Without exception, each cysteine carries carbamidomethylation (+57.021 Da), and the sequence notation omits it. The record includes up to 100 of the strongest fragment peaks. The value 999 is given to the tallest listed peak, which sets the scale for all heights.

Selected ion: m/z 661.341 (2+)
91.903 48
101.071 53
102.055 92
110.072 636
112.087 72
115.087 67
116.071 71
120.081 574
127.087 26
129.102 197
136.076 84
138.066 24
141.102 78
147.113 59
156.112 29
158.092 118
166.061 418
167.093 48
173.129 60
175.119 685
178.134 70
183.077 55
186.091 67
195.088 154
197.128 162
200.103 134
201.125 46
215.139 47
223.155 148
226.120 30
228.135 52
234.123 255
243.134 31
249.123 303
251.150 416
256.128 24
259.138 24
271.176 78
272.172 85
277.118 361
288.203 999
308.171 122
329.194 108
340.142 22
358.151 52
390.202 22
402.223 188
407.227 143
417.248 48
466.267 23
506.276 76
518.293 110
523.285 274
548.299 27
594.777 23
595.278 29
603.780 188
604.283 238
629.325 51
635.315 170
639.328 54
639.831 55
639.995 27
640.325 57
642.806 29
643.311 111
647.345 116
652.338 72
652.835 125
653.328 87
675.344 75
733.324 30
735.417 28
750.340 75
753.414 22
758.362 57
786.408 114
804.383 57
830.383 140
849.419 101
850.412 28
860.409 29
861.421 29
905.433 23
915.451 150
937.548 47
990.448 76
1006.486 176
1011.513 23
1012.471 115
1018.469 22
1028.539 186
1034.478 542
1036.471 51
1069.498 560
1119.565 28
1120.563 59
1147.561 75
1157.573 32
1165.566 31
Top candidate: FELERETELR [0.99]
Mods: none
Formula: C57H92N16O20
Calculated monoisotopic mass: 1320.6674 Da
Intensity explained: 44%
From protein: Polyribonucleotide 5'-hydroxyl-kinase Clp1 (CLP1, Q92989)
Order not shown by the fragments: F1-E2
Annotation: 175.12 is y1, 288.20 is y2, 417.25 is y3, 518.29 is y4, 402.22 is y6++, 523.29 is y8++, 277.12 is b2, 390.20 is b3, 675.34 is b5, 804.38 is b6, 905.43 is b7, 1034.48 is b8, 1147.56 is b9, 158.09 is y1-NH3, 271.18 is y2-NH3, 629.33 is y5-H2O, 786.41 is y6-NH3, 915.45 is y7-NH3, 1028.54 is y8-NH3, 1157.57 is y9-NH3, 249.12 is a2, 1006.49 is a8, 1119.57 is a9, 652.34 is p-H2O++, 215.14 is int(EL-CO), 243.13 is int(EL), 102.06 is imm(E), 112.09 is imm(R-NH3), 120.08 is imm(F)

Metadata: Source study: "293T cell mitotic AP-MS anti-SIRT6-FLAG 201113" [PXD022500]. Sample: Homo sapiens. Conditions of this sample: strain: HEK293T; material: cells; treatment: paclitaxel (mitotic arrest); time: mitosis; medium: DMEM with 10% fetal bovine serum; extract: anti-FLAG immunoprecipitation, in-gel digest. Enzymatic digestion was performed using trypsin. Note that the data were acquired on Q Exactive HF with HCD fragmentation.